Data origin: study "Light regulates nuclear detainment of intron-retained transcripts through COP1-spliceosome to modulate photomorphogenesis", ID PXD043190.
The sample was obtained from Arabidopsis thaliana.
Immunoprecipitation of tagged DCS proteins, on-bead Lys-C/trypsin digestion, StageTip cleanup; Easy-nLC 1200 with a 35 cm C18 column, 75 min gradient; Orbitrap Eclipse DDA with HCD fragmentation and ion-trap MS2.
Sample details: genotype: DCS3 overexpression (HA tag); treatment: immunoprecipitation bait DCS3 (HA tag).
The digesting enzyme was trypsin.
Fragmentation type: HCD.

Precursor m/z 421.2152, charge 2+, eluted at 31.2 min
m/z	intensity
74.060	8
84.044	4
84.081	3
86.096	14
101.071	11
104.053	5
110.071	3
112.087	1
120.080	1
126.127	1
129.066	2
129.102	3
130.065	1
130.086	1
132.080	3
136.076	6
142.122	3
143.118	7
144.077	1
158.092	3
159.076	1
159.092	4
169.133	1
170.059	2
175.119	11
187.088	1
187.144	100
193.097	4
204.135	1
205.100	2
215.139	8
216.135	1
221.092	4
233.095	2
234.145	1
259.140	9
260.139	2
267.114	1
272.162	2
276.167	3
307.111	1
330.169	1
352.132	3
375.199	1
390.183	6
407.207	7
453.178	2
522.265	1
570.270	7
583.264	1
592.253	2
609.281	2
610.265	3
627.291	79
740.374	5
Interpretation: TLGYMTR
Assignment confidence: 99%
Mods: none | Calculated monoisotopic mass: 840.4164 Da | Matched intensity: 80% | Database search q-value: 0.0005 | Observed mass: 840.416 Da
Ion assignments: 74.060: a1 | 86.096: immonium L/I | 104.053: immonium M | 112.087: immonium R-NH3 | 136.076: immonium Y | 158.092: y1-NH3 | 175.119: y1 | 187.144: a2 | 193.097: internal GY-CO | 205.100: internal MT-CO | 215.139: b2 | 221.092: internal GY | 233.095: internal MT | 259.140: y2-NH3 | 272.162: b3 | 276.167: y2 | 352.132: internal GYM | 390.183: y3-NH3 | 407.207: y3 | 453.178: internal GYMT | 570.270: y4 | 609.281: y5-H2O | 610.265: y5-NH3 | 627.291: y5 | 740.374: y6